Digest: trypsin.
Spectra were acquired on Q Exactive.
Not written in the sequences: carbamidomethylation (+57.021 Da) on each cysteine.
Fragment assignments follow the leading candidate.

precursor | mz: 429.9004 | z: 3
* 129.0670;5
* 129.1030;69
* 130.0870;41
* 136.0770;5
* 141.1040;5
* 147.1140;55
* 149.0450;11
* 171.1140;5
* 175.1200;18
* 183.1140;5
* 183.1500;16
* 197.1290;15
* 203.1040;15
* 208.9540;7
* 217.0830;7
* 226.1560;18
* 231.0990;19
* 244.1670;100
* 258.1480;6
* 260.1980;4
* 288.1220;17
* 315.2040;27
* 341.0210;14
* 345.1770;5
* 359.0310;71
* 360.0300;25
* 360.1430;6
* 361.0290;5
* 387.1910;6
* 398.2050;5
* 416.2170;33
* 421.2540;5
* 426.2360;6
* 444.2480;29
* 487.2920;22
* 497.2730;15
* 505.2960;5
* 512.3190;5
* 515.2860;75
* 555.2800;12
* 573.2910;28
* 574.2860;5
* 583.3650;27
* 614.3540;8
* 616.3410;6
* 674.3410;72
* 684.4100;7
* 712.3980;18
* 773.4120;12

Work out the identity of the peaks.
147.1140: y1 +K, 244.1670: y2 +P, 315.2040: y3 +A, 444.2480: y4 +E, 573.2910: y5 +E, 674.3410: y6 +T, 773.4120: y7 +V, 345.1770: b3 +KSE, 416.2170: b4 +A, 515.2860: b5 +V, 258.1480: b5++, 614.3540: b6 +V, 129.1030: y1-H2O, 130.0870: y1-NH3, 226.1560: y2-H2O, 426.2360: y4-H2O, 555.2800: y5-H2O, 398.2050: b4-H2O, 497.2730: b5-H2O, 487.2920: a5, 171.1140: int AV, 203.1040: int TE-CO, 217.0830: int SE, 231.0990: int TE, 288.1220: int SEA, 360.1430: int TEE, 387.1910: int SEAV

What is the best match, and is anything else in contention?
- KSEAVVTEEAPK | 99%

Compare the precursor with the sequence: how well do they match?
The m/z should be 429.8979 in theory, so the error is +5.9 ppm.

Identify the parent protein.
Patellin-4 (PATL4, Q94C59), residues 130 to 141; it is shared, with other genes numbering 3.